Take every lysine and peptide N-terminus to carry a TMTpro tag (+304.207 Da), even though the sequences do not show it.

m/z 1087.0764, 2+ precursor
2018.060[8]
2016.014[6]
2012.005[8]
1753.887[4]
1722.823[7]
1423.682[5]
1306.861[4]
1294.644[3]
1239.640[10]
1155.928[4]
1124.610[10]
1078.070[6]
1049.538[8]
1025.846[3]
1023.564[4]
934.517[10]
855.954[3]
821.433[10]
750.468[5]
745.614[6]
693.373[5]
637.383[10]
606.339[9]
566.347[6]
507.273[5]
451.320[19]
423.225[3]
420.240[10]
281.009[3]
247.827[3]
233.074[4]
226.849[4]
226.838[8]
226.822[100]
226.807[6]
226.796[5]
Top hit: DSVSQIDTGSEIADK, probability 99%
Molecular formula: C79[13C]14H155N19[15N]4O35 | Mass error: -1.1 ppm | Intensity explained: 44% | Precursor neutral mass: 2172.138 Da
Explained peaks: 451.320 is y1, 566.347 is y2, 637.383 is y3, 750.468 is y4, 1023.564 is y7, 1124.610 is y8, 1239.640 is y9, 420.240 is b1, 507.273 is b2, 606.339 is b3, 693.373 is b4, 821.433 is b5, 934.517 is b6, 1049.538 is b7, 1294.644 is b10, 1423.682 is b11, 1722.823 is b14, 1078.070 is p-H2O++

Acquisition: The sample was obtained from Bdellovibrio bacteriovorus HD100. Experimental condition: strain: HD100 and K-12 MG1655; material: cell pellet; genotype: wild type; medium: Ca/HEPES buffer. Protease for the digest: trypsin. The mass spectrometer was Orbitrap Fusion Lumos.